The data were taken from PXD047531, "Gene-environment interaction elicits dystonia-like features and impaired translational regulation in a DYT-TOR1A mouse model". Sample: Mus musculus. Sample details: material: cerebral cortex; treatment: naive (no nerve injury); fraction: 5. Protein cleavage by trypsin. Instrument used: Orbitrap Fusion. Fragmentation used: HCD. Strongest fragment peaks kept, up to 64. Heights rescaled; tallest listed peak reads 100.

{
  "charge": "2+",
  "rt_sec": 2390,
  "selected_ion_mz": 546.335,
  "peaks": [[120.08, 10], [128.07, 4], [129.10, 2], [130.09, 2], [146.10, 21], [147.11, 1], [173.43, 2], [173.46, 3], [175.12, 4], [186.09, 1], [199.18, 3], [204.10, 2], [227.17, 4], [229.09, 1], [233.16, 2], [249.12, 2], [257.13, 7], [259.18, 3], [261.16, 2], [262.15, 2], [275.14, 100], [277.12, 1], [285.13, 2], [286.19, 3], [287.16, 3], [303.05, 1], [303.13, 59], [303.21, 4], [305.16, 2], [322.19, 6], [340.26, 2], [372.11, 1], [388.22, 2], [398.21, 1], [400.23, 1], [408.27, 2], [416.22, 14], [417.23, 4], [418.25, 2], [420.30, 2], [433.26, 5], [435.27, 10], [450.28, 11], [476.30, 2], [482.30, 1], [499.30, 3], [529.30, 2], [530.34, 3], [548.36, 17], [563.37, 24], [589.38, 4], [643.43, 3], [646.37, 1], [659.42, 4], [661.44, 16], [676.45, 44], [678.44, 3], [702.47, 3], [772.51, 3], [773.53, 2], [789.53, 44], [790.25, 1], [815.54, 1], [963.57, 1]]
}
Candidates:
  (+26.02)-EFLLIFRK [probable, 85%]
  something else [outside chance, 15%]
Backbone bonds with an ion: 6 of 7
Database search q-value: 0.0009
Neutral mass: 1090.655 Da
Residues whose order the peaks leave open: E1-F2
What each peak is:
mz,ion
120.08,imm F
128.07,a1
129.10,y1-H2O
130.09,y1-NH3
147.11,y1
199.18,int(LL-CO)
227.17,int(LL)
233.16,int(FL-CO)
261.16,int(FL)
275.14,a2
285.13,b2-H2O
286.19,y2-NH3
303.13,b2
303.21,y2
388.22,a3
398.21,b3-H2O
416.22,b3
433.26,y3-NH3
450.28,y3
529.30,b4
563.37,y4
659.42,y5-NH3
676.45,y5
772.51,y6-NH3
789.53,y6